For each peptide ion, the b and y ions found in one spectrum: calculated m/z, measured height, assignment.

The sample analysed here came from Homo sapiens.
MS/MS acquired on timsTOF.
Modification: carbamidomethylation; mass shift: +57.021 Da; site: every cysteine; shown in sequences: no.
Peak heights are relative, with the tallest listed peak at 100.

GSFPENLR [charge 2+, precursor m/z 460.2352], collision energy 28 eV
(288.203,18) = y2;(292.129,43) = b3;(402.246,63) = y3;(531.289,59) = y4
(628.341,100) = y5;(775.410,21) = y6

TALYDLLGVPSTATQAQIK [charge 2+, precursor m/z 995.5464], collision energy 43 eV
(459.293,32) = y4;(564.266,78) = b5;(677.350,57) = b6;(688.399,37) = y6
(759.436,46) = y7;(790.435,100) = b7;(847.456,43) = b8;(860.484,51) = y8
(946.524,60) = b9;(947.516,77) = y9;(1044.568,54) = y10;(1143.637,59) = y11
(1200.658,32) = y12;(1313.742,34) = y13;(1531.800,29) = b15

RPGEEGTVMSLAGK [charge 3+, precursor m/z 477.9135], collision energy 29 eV
(204.134,9) = y2;(275.171,34) = y3;(303.668,14) = y6²⁺;(311.183,33) = b3
(313.648,22) = b6²⁺;(364.172,47) = b7²⁺;(388.255,35) = y4;(403.726,39) = y8²⁺
(432.236,58) = y9²⁺;(440.225,30) = b4;(475.287,62) = y5;(479.227,25) = b9²⁺
(569.268,25) = b5;(579.285,24) = b11²⁺;(606.328,91) = y6;(626.289,100) = b6
(643.314,10) = b13²⁺;(705.396,20) = y7;(727.337,90) = b7;(806.444,20) = y8
(826.405,50) = b8;(863.466,25) = y9;(1044.478,15) = b10

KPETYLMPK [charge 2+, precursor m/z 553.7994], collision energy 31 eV
(226.155,19) = b2;(244.166,43) = y2;(355.198,25) = b3;(375.206,54) = y3
(456.245,7) = b4;(488.290,28) = y4;(619.309,22) = b5;(651.353,17) = y5
(732.393,77) = b6;(752.401,15) = y6;(863.433,53) = b7;(881.444,47) = y7
(960.486,13) = b8;(978.496,100) = y8

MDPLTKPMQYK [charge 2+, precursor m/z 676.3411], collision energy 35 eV
(247.075,23) = b2;(310.176,30) = y2;(344.127,37) = b3;(438.235,20) = y3
(457.212,51) = b4;(558.259,56) = b5;(569.275,39) = y4;(666.328,100) = y5
(686.354,17) = b6;(794.423,29) = y6;(895.471,66) = y7;(1008.555,30) = y8
(1042.506,25) = b9;(1105.607,52) = y9;(1220.634,22) = y10

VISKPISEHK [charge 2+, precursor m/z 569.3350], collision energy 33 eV
(213.160,16) = b2;(284.172,19) = y2;(300.192,8) = b3;(413.214,21) = y3
(428.287,19) = b4;(500.246,24) = y4;(525.340,17) = b5;(613.330,28) = y5
(638.424,7) = b6;(710.383,100) = y6;(725.456,14) = b7;(838.478,29) = y7
(854.498,17) = b8;(925.510,26) = y8;(991.557,10) = b9;(1038.594,16) = y9

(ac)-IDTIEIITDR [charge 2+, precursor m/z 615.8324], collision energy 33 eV
(271.129,26) = b2;(290.146,20) = y2;(372.177,17) = b3;(391.194,20) = y3
(485.261,11) = b4;(504.278,25) = y4;(614.303,14) = b5;(617.362,20) = y5
(727.387,6) = b6;(746.404,100) = y6;(859.488,36) = y7;(960.536,13) = y8
(1075.563,9) = y9